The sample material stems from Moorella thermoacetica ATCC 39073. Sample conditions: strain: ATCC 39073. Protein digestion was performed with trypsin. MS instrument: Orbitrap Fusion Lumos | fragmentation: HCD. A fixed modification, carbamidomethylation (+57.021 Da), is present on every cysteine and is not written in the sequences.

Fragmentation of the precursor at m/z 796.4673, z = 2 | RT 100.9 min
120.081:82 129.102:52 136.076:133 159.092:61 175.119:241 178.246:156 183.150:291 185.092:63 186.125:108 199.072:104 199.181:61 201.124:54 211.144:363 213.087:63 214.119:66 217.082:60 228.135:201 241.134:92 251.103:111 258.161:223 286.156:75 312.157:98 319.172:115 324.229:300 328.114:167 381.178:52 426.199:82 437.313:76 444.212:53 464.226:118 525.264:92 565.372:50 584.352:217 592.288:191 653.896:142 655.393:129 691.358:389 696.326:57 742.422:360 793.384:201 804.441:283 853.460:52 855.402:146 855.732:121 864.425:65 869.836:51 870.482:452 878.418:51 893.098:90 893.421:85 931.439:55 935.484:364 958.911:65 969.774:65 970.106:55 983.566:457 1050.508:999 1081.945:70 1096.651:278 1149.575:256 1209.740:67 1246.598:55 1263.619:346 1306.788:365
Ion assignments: 159.092 [imm. W]; 175.119 [y1]; 258.161 [a2]; 286.156 [b2]; 324.229 [int. PLL]; 437.313 [int. PLLL]; 565.372 [int. PLLLQ]; 584.352 [y5]; 653.896 [y12++]; 655.393 [y6]; 742.422 [y7]; 853.460 [y8-NH3]; 870.482 [y8]; 983.566 [y9]; 1096.651 [y10]; 1209.740 [y11]; 1306.788 [y12]
Best hit: WVPLLLQSAPQLAR (confident, 99%)
Modifications: none
Theoretical neutral mass: 1590.9246 Da
Share of listed intensity explained: 34%
Backbone bonds with an ion: 9 of 13
Protein: DUF4020 domain-containing protein (Moth_0643, Q2RKR8)
Observed mass: 1590.920 Da
Likely interfering peptide: ESINVDMIVQSAMR [z=2] - 217.082 [b2]; 444.212 [b4]; 592.288 [y5]; 691.358 [y6]; 804.441 [y7]; 935.484 [y8]; 1050.508 [y9]; 1149.575 [y10]; 1263.619 [y11]